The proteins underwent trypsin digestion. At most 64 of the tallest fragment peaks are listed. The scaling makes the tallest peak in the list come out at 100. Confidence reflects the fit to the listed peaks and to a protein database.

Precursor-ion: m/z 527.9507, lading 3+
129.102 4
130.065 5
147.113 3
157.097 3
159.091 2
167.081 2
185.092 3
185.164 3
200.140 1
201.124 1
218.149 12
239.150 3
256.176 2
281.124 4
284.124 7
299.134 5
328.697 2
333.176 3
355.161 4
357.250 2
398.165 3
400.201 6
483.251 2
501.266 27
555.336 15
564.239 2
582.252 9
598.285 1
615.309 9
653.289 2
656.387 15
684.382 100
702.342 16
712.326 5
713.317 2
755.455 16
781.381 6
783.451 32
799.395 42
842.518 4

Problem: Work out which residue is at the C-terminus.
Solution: Lysine [K].

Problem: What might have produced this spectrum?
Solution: VRLWEVPSNPADAK
Match confidence: 99%

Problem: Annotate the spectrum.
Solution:
y1	147.113
y2	218.149
y3	333.176
y5	501.266
y6	615.309
y7	702.342
y8	799.395
y8++	400.201
b2	256.176
b4	555.336
b5	684.382
b6	783.451
y1-H2O	129.102
y2-H2O	200.140
y2-NH3	201.124
y5-H2O	483.251
y6-NH3	598.285
y8-H2O	781.381
b2-NH3	239.150
a5	656.387
a6	755.455
internal PS-CO	157.097
internal PS-H2O	167.081
internal PS	185.092
internal PSN-H2O	281.124
internal PAD	284.124
internal PSN	299.134
internal PADA	355.161
internal NPAD	398.165
internal PSNPAD	582.252
Imm-W	159.091